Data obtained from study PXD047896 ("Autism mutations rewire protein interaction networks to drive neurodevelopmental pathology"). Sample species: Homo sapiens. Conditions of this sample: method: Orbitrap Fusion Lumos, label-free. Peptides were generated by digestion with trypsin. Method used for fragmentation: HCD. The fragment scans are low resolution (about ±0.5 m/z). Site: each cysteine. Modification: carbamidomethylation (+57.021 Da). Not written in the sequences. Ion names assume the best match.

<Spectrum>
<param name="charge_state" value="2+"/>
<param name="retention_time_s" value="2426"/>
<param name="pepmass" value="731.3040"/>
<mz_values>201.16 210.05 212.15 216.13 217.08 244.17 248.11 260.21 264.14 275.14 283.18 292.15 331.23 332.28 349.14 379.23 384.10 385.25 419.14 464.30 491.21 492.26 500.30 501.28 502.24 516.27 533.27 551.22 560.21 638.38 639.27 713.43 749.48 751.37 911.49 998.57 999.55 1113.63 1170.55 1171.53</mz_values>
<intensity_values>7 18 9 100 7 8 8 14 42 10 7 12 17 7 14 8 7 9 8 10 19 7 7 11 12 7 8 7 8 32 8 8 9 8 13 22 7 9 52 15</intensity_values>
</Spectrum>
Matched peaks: y2 at 260.21 | a2 at 264.14 | b2-NH3 at 275.14 | b2 at 292.15 | y3 at 331.23 | b3 at 349.14 | b4 at 464.30 | y4 at 491.21 | y4 iso1 at 492.26 | b5-H2O at 533.27 | b5 at 551.22 | y5 at 638.38 | y5 iso1 at 639.27 | y6 at 751.37 | y7 at 911.49 | y8 at 998.57 | y8 iso1 at 999.55 | y9 at 1113.63 | y10 at 1170.55 | y10 iso1 at 1171.53
Proposed peptide: CMGDSCIFCALK (very strong, 99%)
PTMs: only the fixed ones | Elemental formula: C59H96N16O19S4 | Cleavages seen: 9 of 11 | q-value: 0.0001 | Species: Homo sapiens | Measured neutral mass: 1460.593 Da